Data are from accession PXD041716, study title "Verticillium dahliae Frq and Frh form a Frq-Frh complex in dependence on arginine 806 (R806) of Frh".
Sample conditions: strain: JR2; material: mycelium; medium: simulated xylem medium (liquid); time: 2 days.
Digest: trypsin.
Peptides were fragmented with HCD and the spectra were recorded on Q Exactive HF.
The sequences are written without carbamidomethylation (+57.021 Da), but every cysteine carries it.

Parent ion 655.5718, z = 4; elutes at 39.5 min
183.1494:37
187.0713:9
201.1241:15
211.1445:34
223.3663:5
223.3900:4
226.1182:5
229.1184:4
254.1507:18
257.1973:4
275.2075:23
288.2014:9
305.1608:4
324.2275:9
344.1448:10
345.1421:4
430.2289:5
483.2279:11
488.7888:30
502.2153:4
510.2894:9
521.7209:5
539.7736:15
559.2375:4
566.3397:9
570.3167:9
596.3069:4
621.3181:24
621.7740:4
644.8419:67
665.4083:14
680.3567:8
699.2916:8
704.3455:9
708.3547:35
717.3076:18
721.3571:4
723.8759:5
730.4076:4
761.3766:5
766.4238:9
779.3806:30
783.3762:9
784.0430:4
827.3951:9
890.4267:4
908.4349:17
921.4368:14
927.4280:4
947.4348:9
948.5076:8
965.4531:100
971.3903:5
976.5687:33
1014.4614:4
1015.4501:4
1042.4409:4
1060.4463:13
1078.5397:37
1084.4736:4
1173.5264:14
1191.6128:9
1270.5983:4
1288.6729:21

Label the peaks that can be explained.
275.2075 is y2 | 621.3181 is y6 | 708.3547 is y7 | 779.3806 is y8 | 908.4349 is y9 | 965.4531 is y10 | 483.2279 is y10^2+ | 1078.5397 is y11 | 539.7736 is y11^2+ | 1191.6128 is y12 | 596.3069 is y12^2+ | 1288.6729 is y13 | 644.8419 is y13^2+ | 430.2289 is y13^3+ | 680.3567 is y14^2+ | 723.8759 is y15^2+ | 783.3762 is y23^3+ | 502.2153 is b5 | 1173.5264 is b11 | 257.1973 is y2-H2O | 761.3766 is y8-H2O | 890.4267 is y9-H2O | 947.4348 is y10-H2O | 254.1507 is b3-H2O | 621.7740 is b12-H2O^2+ | 183.1494 is int. PL-CO | 187.0713 is int. GE | 201.1241 is int. SL | 211.1445 is int. PL | 229.1184 is int. LD | 324.2275 is int. PLL | 344.1448 is int. LDD | 345.1421 is int. GESA | 510.2894 is int. PLLGE

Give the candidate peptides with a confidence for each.
ASLDDIKEDGESAPLLGEASGSSDKK, probability 99%

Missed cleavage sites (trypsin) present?
Yes; the enzyme missed 2, after K7 and K25.

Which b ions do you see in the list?
b5 and b11.